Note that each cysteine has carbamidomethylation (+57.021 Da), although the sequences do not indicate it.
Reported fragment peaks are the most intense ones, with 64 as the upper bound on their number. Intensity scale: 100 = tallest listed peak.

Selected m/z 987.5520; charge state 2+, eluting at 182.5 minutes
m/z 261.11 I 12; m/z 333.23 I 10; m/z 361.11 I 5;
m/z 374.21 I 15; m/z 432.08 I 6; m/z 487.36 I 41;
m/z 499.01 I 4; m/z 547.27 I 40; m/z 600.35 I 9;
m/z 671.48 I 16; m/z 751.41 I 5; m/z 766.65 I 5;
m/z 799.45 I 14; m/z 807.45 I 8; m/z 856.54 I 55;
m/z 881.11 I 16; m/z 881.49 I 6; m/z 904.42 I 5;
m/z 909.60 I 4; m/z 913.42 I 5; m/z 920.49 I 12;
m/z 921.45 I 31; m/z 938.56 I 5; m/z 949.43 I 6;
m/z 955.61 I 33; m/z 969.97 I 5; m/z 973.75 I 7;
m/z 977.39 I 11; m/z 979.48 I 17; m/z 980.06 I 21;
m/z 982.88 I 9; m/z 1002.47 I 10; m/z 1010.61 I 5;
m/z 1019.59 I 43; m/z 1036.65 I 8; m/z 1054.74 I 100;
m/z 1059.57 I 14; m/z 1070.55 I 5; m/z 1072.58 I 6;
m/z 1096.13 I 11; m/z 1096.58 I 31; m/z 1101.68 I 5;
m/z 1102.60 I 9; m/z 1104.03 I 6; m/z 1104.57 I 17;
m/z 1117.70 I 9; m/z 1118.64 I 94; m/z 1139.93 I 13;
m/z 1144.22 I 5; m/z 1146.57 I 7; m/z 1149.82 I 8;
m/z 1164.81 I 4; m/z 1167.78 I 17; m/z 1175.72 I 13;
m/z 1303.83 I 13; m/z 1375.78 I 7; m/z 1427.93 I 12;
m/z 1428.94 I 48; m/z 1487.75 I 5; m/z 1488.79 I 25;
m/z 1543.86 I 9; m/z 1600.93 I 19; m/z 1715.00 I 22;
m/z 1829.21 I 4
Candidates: {"VNFADPYIVVGQAILLNK": "99%"}
PTMs: none; Error: -4.6 ppm; Backbone bonds with an ion: 13 of 17; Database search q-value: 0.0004; From protein: ABC-type transporter, periplasmic subunit family 3 (dsmv_3071, S7TJE7); Location: 120-137; Precursor neutral mass: 1973.089 Da; Residues whose order the peaks leave open: V1-N2, A4-D5, P6-Y7, N17-K18
Peak labels:
  261.11 y2
  374.21 y3
  487.36 y4
  600.35 y5
  671.48 y6
  799.45 y7
  856.54 y8
  955.61 y9
  1054.74 y10
  1167.78 y11
  1427.93 y13
  881.11 y16++
  361.11 b3
  547.27 b5
  807.45 b7
  920.49 b8
  1019.59 b9
  1118.64 b10
  1175.72 b11
  1303.83 b12
  1487.75 b14
  1600.93 b15
  938.56 y9-NH3
  1036.65 y10-H2O
  1149.82 y11-H2O
  1002.47 b9-NH3
  1101.68 b10-NH3
  333.23 a3

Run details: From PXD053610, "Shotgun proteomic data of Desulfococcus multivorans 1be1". The sample originates from Desulfococcus multivorans DSM 2059. Recorded for this sample: strain: 1be1 (DSM 2059); material: cells; extract: whole-cell lysate, tryptic digest (soluble proteins, shotgun). Peptides were produced with trypsin as the protease. These spectra were measured on Bruker Daltonics amaZon series. Low-resolution MS/MS; allow 0.5 m/z on fragment masses.